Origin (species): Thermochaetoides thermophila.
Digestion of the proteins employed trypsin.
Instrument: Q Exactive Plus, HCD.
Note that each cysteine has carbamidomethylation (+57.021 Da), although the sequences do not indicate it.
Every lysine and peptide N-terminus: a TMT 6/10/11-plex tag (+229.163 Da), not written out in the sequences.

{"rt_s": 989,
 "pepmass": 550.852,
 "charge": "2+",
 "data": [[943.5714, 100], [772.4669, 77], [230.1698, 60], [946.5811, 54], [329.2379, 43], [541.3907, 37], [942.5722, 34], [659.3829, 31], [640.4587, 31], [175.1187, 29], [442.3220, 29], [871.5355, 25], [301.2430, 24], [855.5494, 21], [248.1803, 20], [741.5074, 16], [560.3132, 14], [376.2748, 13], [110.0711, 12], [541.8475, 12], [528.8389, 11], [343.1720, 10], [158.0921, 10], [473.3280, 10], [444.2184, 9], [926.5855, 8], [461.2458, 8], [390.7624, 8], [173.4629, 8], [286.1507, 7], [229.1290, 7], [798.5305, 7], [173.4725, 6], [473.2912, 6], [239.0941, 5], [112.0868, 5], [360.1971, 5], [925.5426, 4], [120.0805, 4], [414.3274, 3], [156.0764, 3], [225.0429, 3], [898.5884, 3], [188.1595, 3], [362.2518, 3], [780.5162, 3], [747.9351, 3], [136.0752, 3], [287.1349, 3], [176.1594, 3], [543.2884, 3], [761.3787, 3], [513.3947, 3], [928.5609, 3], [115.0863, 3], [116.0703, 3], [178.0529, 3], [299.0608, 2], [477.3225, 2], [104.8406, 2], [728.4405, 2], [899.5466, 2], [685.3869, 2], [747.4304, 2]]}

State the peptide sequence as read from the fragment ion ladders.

The 2+ precursor at m/z 550.852 corresponds to a neutral mass of 1099.689 Da.

y fragments, read from the C-terminus, starting with one water and one proton (19.018):
y1 175.1187: +156.1009 = R
y 360.1971: +185.0784 = a mass that would fit A + N, or G + Q
y 461.2458: +101.0487 = T
y 560.3132: +99.0674 = V
y 659.3829: +99.0697 = V
y 772.4669: +113.0840 = L/I
From the last y ion to the whole peptide (MH+): 328.23 = V with the terminal +229.16

b series, reading in from the N-terminus, initial value a proton (1.007):
b1 329.2379: +328.2306 = V with the terminal +229.16
b2 442.3220: +113.0841 = L/I
b3 541.3907: +99.0687 = V
b4 640.4587: +99.0680 = V
b5 741.5074: +101.0487 = T
b6 798.5305: +57.0231 = G
b7 855.5494: +57.0189 = G
b8 926.5855: +71.0361 = A
MH+ minus water minus the last b ion: 156.10 = R

The spectrum matches VIVVTGGAR, whose calculated mass is 1099.692 Da. Note that the steps do not separate L from I.

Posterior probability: 99%
Annotation: 112.09 (immonium R-NH3); 158.09 (y1-NH3); 175.12 (y1); 229.13 (y2-NH3); 230.17 (whole tag); 286.15 (y3-NH3); 287.13 (int TGGA); 301.24 (a1); 329.24 (b1); 343.17 (y4-NH3); 360.20 (y4); 414.33 (a2); 442.32 (b2); 444.22 (y5-NH3); 461.25 (y5); 513.39 (a3); 541.39 (b3); 541.85 (precursor-H2O^2); 543.29 (y6-NH3); 560.31 (y6); 640.46 (b4); 659.38 (y7); 741.51 (b5); 772.47 (y8); 780.52 (b6-H2O); 798.53 (b6); 855.55 (b7); 898.59 (a8); 926.59 (b8)